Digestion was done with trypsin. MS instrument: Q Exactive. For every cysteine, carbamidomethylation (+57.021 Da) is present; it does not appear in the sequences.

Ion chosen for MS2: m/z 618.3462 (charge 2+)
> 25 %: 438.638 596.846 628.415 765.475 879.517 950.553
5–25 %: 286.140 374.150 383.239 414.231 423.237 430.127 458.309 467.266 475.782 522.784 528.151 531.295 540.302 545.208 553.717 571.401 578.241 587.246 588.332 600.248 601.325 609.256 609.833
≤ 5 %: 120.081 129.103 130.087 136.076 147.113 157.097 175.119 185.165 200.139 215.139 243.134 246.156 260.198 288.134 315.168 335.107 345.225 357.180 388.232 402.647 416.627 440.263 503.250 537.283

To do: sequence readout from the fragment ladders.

The precursor's neutral mass is 1234.678 Da, given m/z 618.3462 and charge 2+.

The y-ion series, read from the C-terminus, with a start of 19.018 (water plus a proton):
y1 175.119: +156.101 = R
y2 246.156: +71.037 = A
y3 345.225: +99.069 = V
y4 458.309: +113.084 = L/I
y6 628.415: +170.106 = a gap (could be A + V, or G + L/I, in either order)
y7 765.475: +137.060 = H
y8 879.517: +114.042 = N
y9 950.553: +71.036 = A
End of the y ladder to MH+: 285.13 = a gap (could be E + R, or V + W, in either order)

Reading from the N-terminal end, the b series starts at a proton (1.007):
b(n) 157.097: +156.090 = a gap (could be R, or G + V, in either order)
b(n) 286.140: +129.043 = E
b(n) 357.180: +71.040 = A

Combined: [156.090]EANH[170.106]LVAR. These steps give only the mass of each gap. L = Leu or Ile.

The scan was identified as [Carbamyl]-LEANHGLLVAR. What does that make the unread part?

156.090: [Carbamyl]-L, 156.090 by calculation
170.106: GL, 170.106 by calculation
The whole peptide comes to 1234.678 Da, against 1234.678 measured.

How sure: 90%
Interpreted peaks:
mz,ion
129.103,a1
157.097,b1
175.119,y1
246.156,y2
286.140,b2
345.225,y3
357.180,b3
383.239,y7(2+)
440.263,y8(2+)
458.309,y4
467.266,y9-NH3(2+)
475.782,y9(2+)
531.295,b10(2+)
540.302,y10(2+)
609.833,parent-NH3(2+)
628.415,y6
765.475,y7
879.517,y8
950.553,y9